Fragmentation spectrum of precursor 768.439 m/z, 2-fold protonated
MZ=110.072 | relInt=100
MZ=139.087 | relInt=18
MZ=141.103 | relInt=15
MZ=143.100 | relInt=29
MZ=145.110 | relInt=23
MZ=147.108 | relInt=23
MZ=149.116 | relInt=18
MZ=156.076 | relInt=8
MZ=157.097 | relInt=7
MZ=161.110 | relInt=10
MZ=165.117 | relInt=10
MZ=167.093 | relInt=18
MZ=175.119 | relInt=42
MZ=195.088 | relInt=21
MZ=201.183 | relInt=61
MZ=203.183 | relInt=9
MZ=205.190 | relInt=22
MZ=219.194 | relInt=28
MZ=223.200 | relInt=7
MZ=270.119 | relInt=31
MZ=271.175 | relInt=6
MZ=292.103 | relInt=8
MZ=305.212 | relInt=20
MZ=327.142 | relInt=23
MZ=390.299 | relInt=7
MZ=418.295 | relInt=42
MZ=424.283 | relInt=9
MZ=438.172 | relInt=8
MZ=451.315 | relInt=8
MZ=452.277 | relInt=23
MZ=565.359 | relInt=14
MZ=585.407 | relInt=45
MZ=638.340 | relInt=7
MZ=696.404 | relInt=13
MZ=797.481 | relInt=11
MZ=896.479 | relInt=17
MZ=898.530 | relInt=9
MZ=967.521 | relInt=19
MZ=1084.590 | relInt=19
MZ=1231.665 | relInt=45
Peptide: (itraq8)-FGETPDALLLR, probability 99%
Modified residues: an iTRAQ 8-plex tag on the N-terminus
Calculated monoisotopic mass: 1534.8662 Da
Matched intensity: 22%
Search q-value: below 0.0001
Protein match: Retinaldehyde-binding protein 1-like (A0A3Q1FB40)
Organism: Acanthochromis polyacanthus
Measured neutral mass: 1534.863 Da
Fragment ions:
175.119	y(1)
585.407	y(5)
797.481	y(7)
898.530	y(8)
1084.590	y(10)
452.277	b(1)
638.340	b(3)
271.175	y(2)-NH3
424.283	a(1)
305.212	cleaved tag

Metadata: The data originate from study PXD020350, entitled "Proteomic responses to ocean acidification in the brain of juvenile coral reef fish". The sample is from Acanthochromis polyacanthus. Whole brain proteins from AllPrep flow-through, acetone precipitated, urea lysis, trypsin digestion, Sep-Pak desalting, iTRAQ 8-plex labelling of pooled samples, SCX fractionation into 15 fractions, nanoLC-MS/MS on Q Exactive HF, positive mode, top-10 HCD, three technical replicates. Sample conditions: material: whole brain; time: juvenile, 5 weeks old; extract: protein, tryptic peptides, SCX fractionated; mixed channels: control and elevated CO2 (short-term, long-term, inter-generational) for sensitive and tolerant parental phenotypes. The digest was prepared with trypsin. The instrument used was Q Exactive HF.